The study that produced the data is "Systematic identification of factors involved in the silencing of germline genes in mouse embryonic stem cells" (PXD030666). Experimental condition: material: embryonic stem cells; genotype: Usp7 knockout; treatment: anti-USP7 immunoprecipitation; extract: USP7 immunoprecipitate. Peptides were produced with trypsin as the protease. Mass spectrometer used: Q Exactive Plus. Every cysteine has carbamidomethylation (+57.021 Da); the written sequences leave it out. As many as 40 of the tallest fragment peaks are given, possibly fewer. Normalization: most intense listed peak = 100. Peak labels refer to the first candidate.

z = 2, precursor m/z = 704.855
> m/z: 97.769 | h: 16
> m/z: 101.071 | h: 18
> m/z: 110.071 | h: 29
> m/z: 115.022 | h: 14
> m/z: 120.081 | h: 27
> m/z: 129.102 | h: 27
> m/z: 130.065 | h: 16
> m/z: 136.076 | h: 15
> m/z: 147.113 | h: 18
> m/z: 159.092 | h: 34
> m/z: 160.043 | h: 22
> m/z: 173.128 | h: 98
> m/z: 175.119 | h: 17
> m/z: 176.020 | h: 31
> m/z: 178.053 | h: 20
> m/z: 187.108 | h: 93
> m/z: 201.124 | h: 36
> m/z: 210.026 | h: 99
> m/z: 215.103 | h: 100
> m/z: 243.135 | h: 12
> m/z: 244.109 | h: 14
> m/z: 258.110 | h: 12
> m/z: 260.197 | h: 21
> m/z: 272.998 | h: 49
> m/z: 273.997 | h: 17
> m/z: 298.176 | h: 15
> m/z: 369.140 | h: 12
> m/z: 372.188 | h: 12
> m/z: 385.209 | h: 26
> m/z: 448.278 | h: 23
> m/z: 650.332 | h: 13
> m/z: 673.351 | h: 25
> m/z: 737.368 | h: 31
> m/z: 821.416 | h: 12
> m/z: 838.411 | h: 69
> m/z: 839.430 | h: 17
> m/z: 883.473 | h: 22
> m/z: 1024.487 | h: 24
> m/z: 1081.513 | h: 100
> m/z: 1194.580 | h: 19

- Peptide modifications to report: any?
  None.

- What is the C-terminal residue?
  Lysine, K.

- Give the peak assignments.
  147.11: y1
260.20: y2
448.28: y4
650.33: y6
737.37: y7
838.41: y8
1024.49: y9
1081.51: y10
1194.58: y11
215.10: b2
385.21: b4
129.10: y1-18
187.11: a2
173.13: internal SL-28
201.12: internal SL
244.11: internal GW
159.09: immonium W

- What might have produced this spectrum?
  DVIGWTSSDTSLK
Reliability: high
Alternative assignments: n/a

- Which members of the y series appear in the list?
  y1, y2, y4, y6, y7, y8, y9, y10 and y11.

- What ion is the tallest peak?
  Ion y10 is the peak at m/z 1081.513: the last 10 residues (GWTSSDTSLK), charge 1+.

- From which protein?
  Signal-induced proliferation-associated 1-like protein 1 (Sipa1l1, Q8C0T5), residues 903 to 915.

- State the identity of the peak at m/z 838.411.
  You are looking at y8 at m/z 838.411, which corresponds to the last 8 residues (TSSDTSLK), charge 1+.